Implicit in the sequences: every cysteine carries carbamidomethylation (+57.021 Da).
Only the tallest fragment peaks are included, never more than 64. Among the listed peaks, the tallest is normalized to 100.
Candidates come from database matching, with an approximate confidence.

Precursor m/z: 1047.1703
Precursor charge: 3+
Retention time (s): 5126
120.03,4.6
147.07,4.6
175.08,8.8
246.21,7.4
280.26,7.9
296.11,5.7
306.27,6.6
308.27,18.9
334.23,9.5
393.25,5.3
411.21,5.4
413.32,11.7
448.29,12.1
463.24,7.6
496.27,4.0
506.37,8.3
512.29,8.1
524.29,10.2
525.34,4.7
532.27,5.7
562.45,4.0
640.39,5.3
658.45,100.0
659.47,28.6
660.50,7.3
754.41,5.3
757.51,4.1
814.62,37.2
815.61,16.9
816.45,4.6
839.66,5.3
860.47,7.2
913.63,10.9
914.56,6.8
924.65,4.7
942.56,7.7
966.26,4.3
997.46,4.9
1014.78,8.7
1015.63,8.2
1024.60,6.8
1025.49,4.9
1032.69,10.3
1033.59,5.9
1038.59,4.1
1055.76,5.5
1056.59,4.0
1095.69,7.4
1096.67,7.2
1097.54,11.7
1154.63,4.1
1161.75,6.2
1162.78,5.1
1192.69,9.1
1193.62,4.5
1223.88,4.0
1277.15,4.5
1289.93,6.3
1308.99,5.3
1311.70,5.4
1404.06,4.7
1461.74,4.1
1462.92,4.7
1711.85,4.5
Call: ESPPLPTGYLGQAGYM(ox)DGQM(ox)TVGVPLSDVK (secure, 99%)
Modifications: oxidation on M16 and oxidation on M20
Chemical formula: C137H215N33O47S2
Backbone bonds with an ion: 14 of 29
Species: Toxoplasma gondii
Neutral mass: 3138.489 Da
Order not fixed by the main ion series: E1-P4, P6-Y9, G11-A13, G14-M16, D17-Q19, M20-T21, P25-L26, S27-D28
Peak annotations: 147.07 -> y1, 246.21 -> y2, 296.11 -> b3-H2O, 393.25 -> b4-H2O, 411.21 -> b4, 448.29 -> y4, 506.37 -> b5-H2O, 524.29 -> b5, 525.34 -> b5 isotope, 640.39 -> y6-H2O, 658.45 -> y6, 659.47 -> y6 isotope, 757.51 -> y7, 814.62 -> y8, 815.61 -> y8 isotope, 913.63 -> y9, 942.56 -> b9, 1014.78 -> y19++ or y10, 1055.76 -> b10, 1056.59 -> b10 isotope, 1154.63 -> b22-H2O++, 1161.75 -> y11, 1162.78 -> y11 isotope, 1308.99 -> y25++, 1311.70 -> b13, 1461.74 -> y14

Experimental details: Derived from Toxoplasma gondii. The protease here was trypsin. Instrument for these spectra: Orbitrap Eclipse. Low-resolution MS/MS; allow 0.5 m/z on fragment masses.